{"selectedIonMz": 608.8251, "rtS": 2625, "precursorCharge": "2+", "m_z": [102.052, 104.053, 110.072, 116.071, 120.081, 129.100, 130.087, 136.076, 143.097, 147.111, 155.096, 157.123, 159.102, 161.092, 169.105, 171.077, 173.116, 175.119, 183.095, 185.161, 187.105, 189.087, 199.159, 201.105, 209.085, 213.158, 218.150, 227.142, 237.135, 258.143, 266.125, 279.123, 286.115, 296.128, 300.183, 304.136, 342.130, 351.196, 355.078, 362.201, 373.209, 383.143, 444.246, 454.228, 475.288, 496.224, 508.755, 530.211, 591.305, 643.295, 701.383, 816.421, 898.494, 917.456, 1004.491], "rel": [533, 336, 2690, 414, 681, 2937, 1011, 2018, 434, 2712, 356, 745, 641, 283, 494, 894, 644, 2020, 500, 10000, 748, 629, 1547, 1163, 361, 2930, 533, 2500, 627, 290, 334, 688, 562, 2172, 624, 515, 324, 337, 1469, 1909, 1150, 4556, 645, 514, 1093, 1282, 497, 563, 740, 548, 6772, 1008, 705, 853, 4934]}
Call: LVSTDPEINTK (very high, 99%)
Chemical formula: C52H89N13O20 | Error: +0.8 ppm | Intensity explained: 47% | Cleavages seen: 7 of 10 | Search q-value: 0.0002 | From protein: Nuclear migration protein nudC (NUDC, Q5ZIN1) | Residues whose order the peaks leave open: L1-V2, P6-E7, N9-T10
Interpreted peaks:
185.161  a2
701.383  y6
1004.491  y9
213.158  b2
147.111  y1
362.201  y3
475.288  y4
130.087  y1-NH3
816.421  y7
171.077  internal ST-H2O
917.456  y8
189.087  internal ST
454.228  internal PEIN
351.196  y6++
342.130  internal DPE
161.092  internal ST-CO

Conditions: Sample: Gallus gallus. Conditions of this sample: strain: specific-pathogen-free White Leghorn; material: spleen; time: 4 days post-infection. The digest was prepared with trypsin. MS/MS acquired on Q Exactive.